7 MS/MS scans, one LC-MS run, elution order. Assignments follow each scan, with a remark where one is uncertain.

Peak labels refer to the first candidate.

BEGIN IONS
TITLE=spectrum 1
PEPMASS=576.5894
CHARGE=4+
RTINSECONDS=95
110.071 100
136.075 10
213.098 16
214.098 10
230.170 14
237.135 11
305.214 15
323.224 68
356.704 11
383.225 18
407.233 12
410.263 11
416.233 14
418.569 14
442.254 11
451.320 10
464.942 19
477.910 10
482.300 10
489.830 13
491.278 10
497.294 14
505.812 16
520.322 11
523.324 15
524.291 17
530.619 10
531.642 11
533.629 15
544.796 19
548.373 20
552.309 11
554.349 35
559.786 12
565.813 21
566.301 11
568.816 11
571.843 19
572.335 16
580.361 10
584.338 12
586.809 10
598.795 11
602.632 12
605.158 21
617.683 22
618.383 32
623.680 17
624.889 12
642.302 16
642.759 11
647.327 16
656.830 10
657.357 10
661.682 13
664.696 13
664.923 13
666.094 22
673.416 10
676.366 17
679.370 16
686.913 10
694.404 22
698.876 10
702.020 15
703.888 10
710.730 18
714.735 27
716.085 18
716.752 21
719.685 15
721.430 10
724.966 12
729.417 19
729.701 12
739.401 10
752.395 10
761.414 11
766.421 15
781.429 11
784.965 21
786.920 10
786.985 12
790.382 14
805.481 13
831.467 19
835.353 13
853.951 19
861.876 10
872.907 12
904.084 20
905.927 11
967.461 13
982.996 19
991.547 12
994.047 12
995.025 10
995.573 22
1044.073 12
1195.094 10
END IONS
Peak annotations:
451.320: y1 +K(tmtpro)
580.361: y2 +E
694.404: y3 +N
831.467: y4 +H
416.233: y4²⁺
489.830: b3²⁺ +(tmtpro)-LK(tmtpro)Q
554.349: b4²⁺ +E
618.383: b5²⁺ +Q
686.913: b6²⁺ +H
407.233: y4-H2O²⁺
571.843: precursor-H2O⁴⁺
110.071: immonium H
305.214: intact tag
Putative IDs:
1) (tmtpro)-LK(tmtpro)QEQHVHNEK(tmtpro) picked at isotope +1 | probable, 90%
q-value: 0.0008 | Protein: cAMP-dependent protein kinase catalytic subunit PRKX (PRKX, P51817) | Order not shown by the fragments: L1-Q3

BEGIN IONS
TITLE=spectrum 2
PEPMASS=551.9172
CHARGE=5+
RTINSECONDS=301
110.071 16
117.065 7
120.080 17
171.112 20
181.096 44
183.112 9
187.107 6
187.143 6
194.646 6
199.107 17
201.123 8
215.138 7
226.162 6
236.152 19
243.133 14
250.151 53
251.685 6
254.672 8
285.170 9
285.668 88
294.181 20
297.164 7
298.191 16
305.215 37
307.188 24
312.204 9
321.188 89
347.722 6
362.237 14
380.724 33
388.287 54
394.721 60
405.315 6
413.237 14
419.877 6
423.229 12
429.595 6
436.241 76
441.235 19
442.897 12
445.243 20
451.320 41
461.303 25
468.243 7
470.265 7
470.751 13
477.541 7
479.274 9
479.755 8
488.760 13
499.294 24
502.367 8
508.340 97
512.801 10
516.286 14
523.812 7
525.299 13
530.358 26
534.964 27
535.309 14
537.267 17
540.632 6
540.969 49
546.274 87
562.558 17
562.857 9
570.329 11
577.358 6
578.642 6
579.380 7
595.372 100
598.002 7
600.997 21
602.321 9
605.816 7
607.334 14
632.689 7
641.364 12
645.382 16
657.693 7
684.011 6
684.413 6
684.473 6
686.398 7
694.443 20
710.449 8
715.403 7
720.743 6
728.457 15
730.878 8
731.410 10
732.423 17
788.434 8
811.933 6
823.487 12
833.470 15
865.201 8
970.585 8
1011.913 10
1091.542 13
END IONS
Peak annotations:
451.320: y1 +K(tmtpro)
226.162: y1²⁺
508.340: y2 +G
254.672: y2²⁺
595.372: y3 +S
298.191: y3²⁺
694.443: y4 +V
347.722: y4²⁺
823.487: y5 +E
362.237: b1 +(tmtpro)-G
499.294: b2 +H
250.151: b2²⁺
570.329: b3 +A
285.668: b3²⁺
641.364: b4 +A
321.188: b4²⁺
788.434: b5 +F
394.721: b5²⁺
445.243: b6²⁺ +T
488.760: b7²⁺ +S
1091.542: b8 +D
546.274: b8²⁺
540.969: b10³⁺ +PK(tmtpro)
720.743: b15³⁺
577.358: y3-H2O
436.241: b6-H2O²⁺
479.755: b7-H2O²⁺
537.267: b8-H2O²⁺
171.112: int PT-CO
181.096: int PT-H2O
187.107: int VS
187.143: int TI-CO
199.107: int PT
215.138: int TI
243.133: int IE
441.235: int PTIE
502.367: int PK(tmtpro)-CO
530.358: int PK(tmtpro)
728.457: int PK(tmtpro)PT
732.423: int SDPK(tmtpro)
970.585: int PK(tmtpro)PTIE
110.071: immonium H
120.080: immonium F
305.215: intact tag
Putative IDs:
1) (tmtpro)-GHAAFTSDPK(tmtpro)PTIEVSGK(tmtpro) picked at isotope +1 | confident, 99%
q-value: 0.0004 | Protein: Glutathione reductase, mitochondrial (GSR, P00390) | Order not shown by the fragments: P9-K10, P11-I13

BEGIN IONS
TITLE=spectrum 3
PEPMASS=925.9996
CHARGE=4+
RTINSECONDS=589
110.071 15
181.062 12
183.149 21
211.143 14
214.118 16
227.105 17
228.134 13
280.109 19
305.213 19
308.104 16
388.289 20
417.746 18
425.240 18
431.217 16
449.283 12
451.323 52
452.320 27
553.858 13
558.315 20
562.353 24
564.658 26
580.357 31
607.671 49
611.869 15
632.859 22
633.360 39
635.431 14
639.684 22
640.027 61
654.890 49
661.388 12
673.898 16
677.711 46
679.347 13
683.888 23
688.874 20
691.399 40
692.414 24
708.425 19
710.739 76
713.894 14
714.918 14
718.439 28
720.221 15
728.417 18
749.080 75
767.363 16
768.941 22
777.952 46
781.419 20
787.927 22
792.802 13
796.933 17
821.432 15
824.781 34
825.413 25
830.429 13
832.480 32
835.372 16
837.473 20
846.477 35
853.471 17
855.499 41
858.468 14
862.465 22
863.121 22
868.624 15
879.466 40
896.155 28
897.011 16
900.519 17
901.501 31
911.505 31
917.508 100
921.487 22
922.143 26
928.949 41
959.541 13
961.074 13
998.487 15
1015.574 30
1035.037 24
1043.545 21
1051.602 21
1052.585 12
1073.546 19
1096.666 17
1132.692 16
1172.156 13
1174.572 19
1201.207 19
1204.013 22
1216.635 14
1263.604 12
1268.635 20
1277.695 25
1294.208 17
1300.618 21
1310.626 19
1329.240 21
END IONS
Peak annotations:
451.323: y1 +K(tmtpro)
580.357: y2 +E
708.425: y3 +Q
855.499: y4 +F
1073.546: y15²⁺
449.283: b2²⁺ +(tmtpro)-C(cam)K(tmtpro)
654.890: b6²⁺
728.417: b7²⁺ +F
777.952: b8²⁺ +V
846.477: b9²⁺ +H
564.658: b9³⁺
607.671: b10³⁺ +E
959.541: b11²⁺ +P
640.027: b11³⁺
677.711: b12³⁺ +L
710.739: b13³⁺ +V
749.080: b14³⁺ +D
824.781: b16³⁺ +VQ
562.353: y2-H2O
691.399: y3-NH3
837.473: y4-H2O
998.487: y5-NH3
768.941: b8-H2O²⁺
921.487: precursor-NH3⁴⁺
425.240: int PLVD
110.071: immonium H
305.213: intact tag
Putative IDs:
1) (tmtpro)-C(cam)K(tmtpro)PVNTFVHEPLVDVQNVC(cam)FQEK(tmtpro) picked at isotope +1 | confident, 98%
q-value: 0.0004 | Protein: Ribonuclease pancreatic (RNASE1, P07998) | Order not shown by the fragments: C1-K2, P3-T6, V15-Q16, N17-C19

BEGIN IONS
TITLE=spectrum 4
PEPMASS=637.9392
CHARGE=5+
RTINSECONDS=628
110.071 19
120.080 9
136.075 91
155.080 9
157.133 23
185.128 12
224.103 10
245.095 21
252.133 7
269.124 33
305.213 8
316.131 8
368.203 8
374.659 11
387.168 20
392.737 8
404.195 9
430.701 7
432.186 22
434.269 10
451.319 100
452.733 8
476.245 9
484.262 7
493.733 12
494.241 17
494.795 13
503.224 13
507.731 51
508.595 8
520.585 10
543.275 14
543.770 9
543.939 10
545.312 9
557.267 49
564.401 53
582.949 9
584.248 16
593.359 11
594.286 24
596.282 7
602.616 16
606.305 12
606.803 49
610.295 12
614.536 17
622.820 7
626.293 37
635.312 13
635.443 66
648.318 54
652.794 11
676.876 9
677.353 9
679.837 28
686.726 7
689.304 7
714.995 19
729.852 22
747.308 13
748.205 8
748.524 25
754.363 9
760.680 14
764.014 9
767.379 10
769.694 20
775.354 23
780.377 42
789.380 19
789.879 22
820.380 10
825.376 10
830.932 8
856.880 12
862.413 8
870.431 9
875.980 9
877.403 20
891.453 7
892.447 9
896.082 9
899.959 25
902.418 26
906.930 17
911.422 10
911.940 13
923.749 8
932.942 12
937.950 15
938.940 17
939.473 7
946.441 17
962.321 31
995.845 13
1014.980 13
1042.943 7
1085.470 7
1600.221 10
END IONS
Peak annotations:
451.319: y1 +K(tmtpro)
564.401: y2 +I
635.443: y3 +A
748.524: y4 +I
594.286: b2 +(tmtpro)-EC(cam)
820.380: b4 +PE
877.403: b5 +G
507.731: b6²⁺ +H
557.267: b7²⁺ +V
606.803: b8²⁺ +V
789.380: b11²⁺ +TYT
938.940: b14²⁺ +PMA
648.318: b9-H2O²⁺
729.852: b10-H2O²⁺
780.377: b11-H2O²⁺
1014.980: b16-H2O²⁺
157.133: int IA-CO
185.128: int IA
316.131: int MAP(ox)
584.248: int PMAP(ox)GN
110.071: immonium H
136.075: immonium Y
305.213: intact tag
789.879: b11²⁺+i
Putative IDs:
1) (tmtpro)-EC(cam)PEGHVVTYTPMAP(ox)GNYLIAIK(tmtpro) picked at isotope +1 | likely, 65%
2) (tmtpro)-EC(cam)PEGHVVTYTPM(ox)APGNYLIAIK(tmtpro) picked at isotope +1 | unlikely, 30%
Localization is not certain.
Protein: Filamin-C (FLNC, Q14315)

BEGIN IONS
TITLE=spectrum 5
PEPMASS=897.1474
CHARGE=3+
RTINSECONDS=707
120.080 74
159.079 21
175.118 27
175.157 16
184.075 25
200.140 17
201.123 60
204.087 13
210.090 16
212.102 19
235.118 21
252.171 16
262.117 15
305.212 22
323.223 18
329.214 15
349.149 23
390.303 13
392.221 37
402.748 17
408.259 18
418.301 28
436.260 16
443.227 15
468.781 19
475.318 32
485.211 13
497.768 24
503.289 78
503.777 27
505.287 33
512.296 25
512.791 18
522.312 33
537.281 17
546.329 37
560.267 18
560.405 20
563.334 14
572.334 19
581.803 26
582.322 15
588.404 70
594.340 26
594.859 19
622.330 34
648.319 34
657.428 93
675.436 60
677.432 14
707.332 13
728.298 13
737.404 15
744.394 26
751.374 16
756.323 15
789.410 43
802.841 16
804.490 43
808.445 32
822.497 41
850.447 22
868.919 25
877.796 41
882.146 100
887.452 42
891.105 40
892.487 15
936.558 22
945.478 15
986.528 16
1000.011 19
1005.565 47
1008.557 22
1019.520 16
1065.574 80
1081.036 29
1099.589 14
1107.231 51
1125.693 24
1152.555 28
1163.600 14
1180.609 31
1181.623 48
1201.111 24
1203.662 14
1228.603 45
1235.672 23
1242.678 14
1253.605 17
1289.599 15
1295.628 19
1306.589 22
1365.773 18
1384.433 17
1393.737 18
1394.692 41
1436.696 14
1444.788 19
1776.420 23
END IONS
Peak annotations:
175.118: y1 +R
522.312: y4 +PHL
737.404: y6 +NT
808.445: y7 +A
1008.557: y9 +SL
1065.574: y10 +G
1180.609: y11 +N(deam)
1295.628: y12 +D
648.319: y12²⁺
1394.692: y13 +V
418.301: b1 +(tmtpro)-L
475.318: b2 +G
588.404: b3 +L
675.436: b4 +S
822.497: b5 +F
936.558: b6 +N
1201.111: b21²⁺
505.287: y4-NH3
1163.600: y11-NH3
581.803: y11-H2O²⁺
657.428: b4-H2O
804.490: b5-H2O
1005.565: b7-H2O
390.303: a1
560.405: a3
349.149: int SFN
120.080: immonium F
305.212: intact tag
Putative IDs:
1) (tmtpro)-LGLSFNSISAVDN(deam)GSLANTPHLR picked at isotope +1 | probable, 90%
Protein: Decorin (DCN, P07585) | Order not shown by the fragments: S7-A10, S15-L16, N18-T19, P20-H21

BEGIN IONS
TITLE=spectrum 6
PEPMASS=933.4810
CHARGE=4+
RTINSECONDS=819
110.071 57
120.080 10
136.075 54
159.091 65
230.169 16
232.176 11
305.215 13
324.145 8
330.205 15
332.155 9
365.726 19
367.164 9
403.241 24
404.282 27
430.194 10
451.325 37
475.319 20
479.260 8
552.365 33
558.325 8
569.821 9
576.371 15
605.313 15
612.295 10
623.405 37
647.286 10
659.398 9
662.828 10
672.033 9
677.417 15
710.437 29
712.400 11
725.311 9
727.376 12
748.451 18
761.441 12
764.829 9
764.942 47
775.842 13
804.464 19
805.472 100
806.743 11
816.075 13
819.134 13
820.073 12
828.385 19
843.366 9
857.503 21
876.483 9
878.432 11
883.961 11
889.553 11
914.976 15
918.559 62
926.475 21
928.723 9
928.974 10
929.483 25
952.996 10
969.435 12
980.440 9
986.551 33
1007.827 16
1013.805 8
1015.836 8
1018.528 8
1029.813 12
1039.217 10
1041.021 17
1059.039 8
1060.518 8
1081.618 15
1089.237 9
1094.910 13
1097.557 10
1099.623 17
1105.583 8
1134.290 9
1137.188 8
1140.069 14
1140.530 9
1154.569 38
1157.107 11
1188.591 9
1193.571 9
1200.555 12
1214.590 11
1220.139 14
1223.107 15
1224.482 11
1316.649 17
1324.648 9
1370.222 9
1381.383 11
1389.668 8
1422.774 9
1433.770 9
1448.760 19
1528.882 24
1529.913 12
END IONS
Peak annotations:
451.325: y1 +K(tmtpro)
552.365: y2 +T
623.405: y3 +A
710.437: y4 +S
857.503: y5 +F
986.551: y6 +E
1099.623: y7 +L
1422.774: y9 +HW
404.282: b1 +(tmtpro)-V
475.319: b2 +A
576.371: b3 +T
677.417: b4 +T
748.451: b5 +A
805.472: b6 +G
918.559: b7 +L
1081.618: b8 +Y
1154.569: b19²⁺
1223.107: b20²⁺ +H
1316.649: y20-NH3²⁺
659.398: b4-H2O
1214.590: b20-NH3²⁺
928.723: precursor-H2O⁴⁺
928.974: precursor-NH3⁴⁺
324.145: int HW
110.071: immonium H
120.080: immonium F
136.075: immonium Y
159.091: immonium W
305.215: intact tag
Putative IDs:
1) (tmtpro)-VATTAGLYGSNLMEHTEIDHWLEFSATK(tmtpro) picked at isotope +1 | confident, 98%
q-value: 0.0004 | Protein: Bifunctional glutamate/proline--tRNA ligase (EPRS1, P07814) | Order not shown by the fragments: G9-D19

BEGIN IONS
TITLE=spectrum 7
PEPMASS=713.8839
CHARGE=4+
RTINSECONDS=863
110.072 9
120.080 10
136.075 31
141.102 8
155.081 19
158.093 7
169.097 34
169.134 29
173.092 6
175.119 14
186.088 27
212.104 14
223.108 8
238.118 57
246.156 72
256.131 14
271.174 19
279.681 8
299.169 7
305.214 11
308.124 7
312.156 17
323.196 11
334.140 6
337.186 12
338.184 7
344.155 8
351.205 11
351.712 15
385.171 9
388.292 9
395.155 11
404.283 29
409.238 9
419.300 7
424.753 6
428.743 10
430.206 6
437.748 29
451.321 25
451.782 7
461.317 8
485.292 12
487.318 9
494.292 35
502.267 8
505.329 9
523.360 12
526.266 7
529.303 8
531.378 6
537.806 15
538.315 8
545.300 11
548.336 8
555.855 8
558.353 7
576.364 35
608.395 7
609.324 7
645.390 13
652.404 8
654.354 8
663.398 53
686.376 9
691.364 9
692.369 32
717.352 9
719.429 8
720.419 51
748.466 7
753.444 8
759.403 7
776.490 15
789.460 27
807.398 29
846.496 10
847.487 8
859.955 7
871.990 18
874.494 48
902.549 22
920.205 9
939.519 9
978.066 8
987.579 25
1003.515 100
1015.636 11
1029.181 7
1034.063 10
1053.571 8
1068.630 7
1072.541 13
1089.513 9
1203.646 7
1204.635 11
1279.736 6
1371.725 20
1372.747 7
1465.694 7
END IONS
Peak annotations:
175.119: y1 +R
246.156: y2 +A
545.300: y5 +AID
692.369: y6 +F
807.398: y7 +D
1003.515: y9 +PV
502.267: y9²⁺
1203.646: y11 +SL
1371.725: y13 +PA
686.376: y13²⁺
404.283: b1 +(tmtpro)-V
505.329: b2 +T
576.364: b3 +A
663.398: b4 +S
720.419: b5 +G
874.494: b7 +PG
987.579: b8 +L
158.093: y1-NH3
344.155: y3-NH3
487.318: b2-H2O
558.353: b3-H2O
645.390: b4-H2O
846.496: a7
141.102: int PA-CO
155.081: int GP
169.097: int PA
173.092: int TA
212.104: int GPG
238.118: int PAS-H2O
256.131: int PAS
308.124: int SYG
312.156: int PVD
334.140: int DFA
395.155: int SSYG
120.080: immonium F
136.075: immonium Y
305.214: intact tag
Putative IDs:
1) (tmtpro)-VTASGPGLSSYGVPASLPVDFAIDAR picked at isotope +1 | confident, 99%
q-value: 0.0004 | Protein: Filamin-B (FLNB, O75369) | Order not shown by the fragments: P6-G7, S9-V13, P14-A15, S16-L17, P18-V19, A22-D24

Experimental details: Sampled organism(s): Homo sapiens. Sample conditions: run type: fraction series; material: spinal cord tissue; extract: high-pH reversed-phase peptide fraction; fraction: 05. enzyme=trypsin. Precursors were fragmented using HCD; instrument: Orbitrap Astral.